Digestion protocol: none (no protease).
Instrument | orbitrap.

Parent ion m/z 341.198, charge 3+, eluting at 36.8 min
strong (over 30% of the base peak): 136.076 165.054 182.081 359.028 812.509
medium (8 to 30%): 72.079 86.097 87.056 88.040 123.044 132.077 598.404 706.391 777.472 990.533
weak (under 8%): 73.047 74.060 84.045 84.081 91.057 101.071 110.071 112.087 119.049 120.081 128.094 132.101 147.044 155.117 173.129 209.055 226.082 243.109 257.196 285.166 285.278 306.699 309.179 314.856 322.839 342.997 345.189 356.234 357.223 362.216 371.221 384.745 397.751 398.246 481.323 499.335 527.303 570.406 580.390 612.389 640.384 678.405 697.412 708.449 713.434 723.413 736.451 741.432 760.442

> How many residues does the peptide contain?
It has 8 residues.

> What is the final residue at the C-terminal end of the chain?
Y (tyrosine).

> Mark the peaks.
182.081: y1 +Y, 243.109: b2 +NQ, 527.303: b4 +KR, 640.384: b5 +L, 741.432: b6 +T, 371.221: b6²⁺, 226.082: b2-NH3, 723.413: b6-H2O, 362.216: b6-H2O²⁺, 87.056: a1, 612.389: a5, 499.335: int(KRLT), 72.079: imm. V, 74.060: imm. T, 84.045: imm. Q-NH3, 84.081: imm. K-NH3, 86.097: imm. L/I, 101.071: imm. Q, 112.087: imm. R-NH3, 136.076: imm. Y

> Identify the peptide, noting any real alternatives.
NQKRLTVY (confidence 98%)

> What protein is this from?
Ras GTPase-activating protein 3 (RASA3, Q14644), residues 679 to 686.